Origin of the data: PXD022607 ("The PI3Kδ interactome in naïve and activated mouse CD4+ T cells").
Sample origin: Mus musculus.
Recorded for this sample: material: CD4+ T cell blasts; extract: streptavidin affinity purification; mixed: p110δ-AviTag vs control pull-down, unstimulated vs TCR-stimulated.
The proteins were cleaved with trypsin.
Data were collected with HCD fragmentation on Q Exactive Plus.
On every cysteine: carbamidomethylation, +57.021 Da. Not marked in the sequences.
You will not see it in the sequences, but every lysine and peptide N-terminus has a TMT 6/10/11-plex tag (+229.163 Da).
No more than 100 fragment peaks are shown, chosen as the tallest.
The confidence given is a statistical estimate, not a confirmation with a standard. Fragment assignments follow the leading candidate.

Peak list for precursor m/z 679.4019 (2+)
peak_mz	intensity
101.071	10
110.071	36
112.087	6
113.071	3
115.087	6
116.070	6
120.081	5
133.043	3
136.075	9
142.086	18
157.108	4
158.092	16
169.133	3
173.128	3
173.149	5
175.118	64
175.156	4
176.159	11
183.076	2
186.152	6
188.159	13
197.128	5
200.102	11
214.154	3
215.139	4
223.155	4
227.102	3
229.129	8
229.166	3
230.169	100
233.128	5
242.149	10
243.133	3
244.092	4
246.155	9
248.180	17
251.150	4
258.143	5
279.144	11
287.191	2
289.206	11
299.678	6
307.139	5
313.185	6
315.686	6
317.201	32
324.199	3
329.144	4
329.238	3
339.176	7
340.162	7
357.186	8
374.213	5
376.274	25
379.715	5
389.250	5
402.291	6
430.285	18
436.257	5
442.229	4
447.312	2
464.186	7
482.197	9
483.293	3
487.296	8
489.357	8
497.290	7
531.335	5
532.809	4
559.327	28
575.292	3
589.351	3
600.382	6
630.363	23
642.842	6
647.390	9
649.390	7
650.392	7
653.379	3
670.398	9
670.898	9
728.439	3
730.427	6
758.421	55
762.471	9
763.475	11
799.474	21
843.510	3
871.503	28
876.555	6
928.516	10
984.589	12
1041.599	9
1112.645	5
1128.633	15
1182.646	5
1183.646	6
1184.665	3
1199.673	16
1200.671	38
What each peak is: y1 (175.118) | y2 (246.155) | y3 (374.213) | y4 (487.296) | y5 (600.382) | y6 (728.439) | y7 (799.474) | y8 (928.516) | y9 (1041.599) | b1 (317.201) | b2 (430.285) | b3 (559.327) | b4 (630.363) | b5 (758.421) | b6 (871.503) | b7 (984.589) | b8 (1112.645) | y1-H2O (157.108) | y1-NH3 (158.092) | y2-NH3 (229.129) | y3-NH3 (357.186) | a1 (289.206) | a2 (402.291) | a3 (531.335) | a5 (730.427) | a6 (843.510) | precursor-H2O^2 (670.398) | internal AQI (313.185) | internal EAQ (329.144) | internal LEAQ (442.229) | internal QIIQ (483.293) | Q immonium (101.071) | R-NH3 immonium (112.087) | whole tag (230.169) | precursor-H2O^2 M+1 (670.898)
Hits:
* SLEAQIIQAR (confidence 0.99)
Modified residues: only the fixed ones | Calculated monoisotopic mass: 1356.7928 Da | Error: -2.6 ppm | Explained intensity: 53% | Cleavages seen: 9 of 9 | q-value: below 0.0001 | Protein: Coiled-coil and C2 domain-containing protein 1B (Cc2d1b, Q8BRN9)